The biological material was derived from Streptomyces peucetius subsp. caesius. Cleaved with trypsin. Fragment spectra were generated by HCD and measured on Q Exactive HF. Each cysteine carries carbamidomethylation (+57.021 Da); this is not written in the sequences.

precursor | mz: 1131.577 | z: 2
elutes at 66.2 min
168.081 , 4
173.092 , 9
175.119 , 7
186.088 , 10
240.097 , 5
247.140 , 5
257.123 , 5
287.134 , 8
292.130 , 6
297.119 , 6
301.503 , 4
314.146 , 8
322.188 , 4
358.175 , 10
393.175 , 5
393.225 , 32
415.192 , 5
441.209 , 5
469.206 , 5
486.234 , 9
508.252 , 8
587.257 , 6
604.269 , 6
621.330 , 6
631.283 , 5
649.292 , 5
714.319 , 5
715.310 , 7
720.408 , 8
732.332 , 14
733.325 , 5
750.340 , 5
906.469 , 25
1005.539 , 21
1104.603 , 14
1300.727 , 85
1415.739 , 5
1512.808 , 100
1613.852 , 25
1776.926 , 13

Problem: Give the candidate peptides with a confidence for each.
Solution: ATGQQYTPDPVVVGEVLDAFR
Probability: 0.99

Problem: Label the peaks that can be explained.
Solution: 173.092 [b2] | 175.119 [y1] | 186.088 [internal GQ] | 257.123 [internal QQ] | 287.134 [internal TGQ] | 292.130 [internal QY] | 314.146 [internal GQQ] | 322.188 [y2] | 358.175 [b4] | 393.175 [internal QYT] | 393.225 [y3] | 415.192 [internal TGQQ] | 469.206 [b5-17] | 486.234 [b5] | 508.252 [y4] | 621.330 [y5] | 631.283 [b6-18] | 649.292 [b6] | 720.408 [y6] | 732.332 [b7-18] | 750.340 [b7] | 906.469 [y8] | 1005.539 [y9] | 1104.603 [y10] | 1300.727 [y12] | 1512.808 [y14] | 1613.852 [y15] | 1776.926 [y16]